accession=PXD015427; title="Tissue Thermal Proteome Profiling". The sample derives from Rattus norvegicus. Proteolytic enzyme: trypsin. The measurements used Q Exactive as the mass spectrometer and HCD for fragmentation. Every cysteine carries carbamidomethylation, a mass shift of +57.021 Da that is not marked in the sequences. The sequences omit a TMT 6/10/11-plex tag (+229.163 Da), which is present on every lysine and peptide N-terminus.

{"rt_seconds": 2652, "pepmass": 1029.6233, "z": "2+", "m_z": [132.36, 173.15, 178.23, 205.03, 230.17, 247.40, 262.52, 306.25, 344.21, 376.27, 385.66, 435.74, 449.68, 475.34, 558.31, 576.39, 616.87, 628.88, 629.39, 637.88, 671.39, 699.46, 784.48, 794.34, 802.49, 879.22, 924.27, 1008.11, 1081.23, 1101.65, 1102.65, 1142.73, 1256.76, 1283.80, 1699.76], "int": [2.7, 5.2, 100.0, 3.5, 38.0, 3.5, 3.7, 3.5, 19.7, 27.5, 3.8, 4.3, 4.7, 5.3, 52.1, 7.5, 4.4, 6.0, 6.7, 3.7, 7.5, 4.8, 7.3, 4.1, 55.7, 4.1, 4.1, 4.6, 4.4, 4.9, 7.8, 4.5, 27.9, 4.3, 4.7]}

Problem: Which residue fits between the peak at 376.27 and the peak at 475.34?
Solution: Delta = 99.07; match: valine (V) (residue mass 99.07).

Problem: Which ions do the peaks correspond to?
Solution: 376.27 y1 +K; 475.34 y2 +V; 576.39 y3 +T; 802.49 y5 +PE; 344.21 b1 +N; 558.31 b3 +VD; 671.39 b4 +I; 784.48 b5 +L; 1256.76 b7 +KD; 628.88 b7 2+; 699.46 internal DILK; 230.17 whole tag; 629.39 b7 2+ isotope

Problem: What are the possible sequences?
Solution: NVDILKDPETVK
Reliability: firm, 99%

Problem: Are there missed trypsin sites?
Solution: 1 skipped, after K6.